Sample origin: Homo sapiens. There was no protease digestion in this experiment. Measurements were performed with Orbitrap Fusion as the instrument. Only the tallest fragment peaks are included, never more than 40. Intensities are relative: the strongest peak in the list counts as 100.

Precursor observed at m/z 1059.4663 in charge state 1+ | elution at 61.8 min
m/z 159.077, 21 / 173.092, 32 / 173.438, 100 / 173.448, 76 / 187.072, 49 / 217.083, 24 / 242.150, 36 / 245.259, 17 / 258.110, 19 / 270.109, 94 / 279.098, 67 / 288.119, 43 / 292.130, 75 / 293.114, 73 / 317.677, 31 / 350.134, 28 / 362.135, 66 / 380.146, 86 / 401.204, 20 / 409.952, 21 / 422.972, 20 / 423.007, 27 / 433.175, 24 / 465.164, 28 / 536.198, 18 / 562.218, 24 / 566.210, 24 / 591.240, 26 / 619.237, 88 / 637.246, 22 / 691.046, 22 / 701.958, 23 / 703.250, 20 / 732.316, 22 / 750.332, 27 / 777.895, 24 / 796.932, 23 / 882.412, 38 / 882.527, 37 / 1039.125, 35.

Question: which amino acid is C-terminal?
Tyrosine, symbol Y.

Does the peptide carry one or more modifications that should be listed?
No, none.

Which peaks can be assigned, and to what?
ion	m/z
b2	187.07
b3	350.13
b4	465.16
b5	566.21
b6	637.25
b7	750.33
y2-18	292.13
b6-18	619.24
b7-18	732.32
a2	159.08
internal DTA-18	270.11
internal DTA	288.12
internal YDT-18	362.14
internal YDT	380.15
internal DTAL	401.20

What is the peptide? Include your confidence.
#1 GEYDTALQY, 99%

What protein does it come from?
Tetratricopeptide repeat protein 28 (TTC28, Q96AY4), residues 1011 to 1019.

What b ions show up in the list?
b2, b3, b4, b5, b6 and b7.

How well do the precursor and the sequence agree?
Theoretical m/z 1059.4629; mass error +3.2 ppm.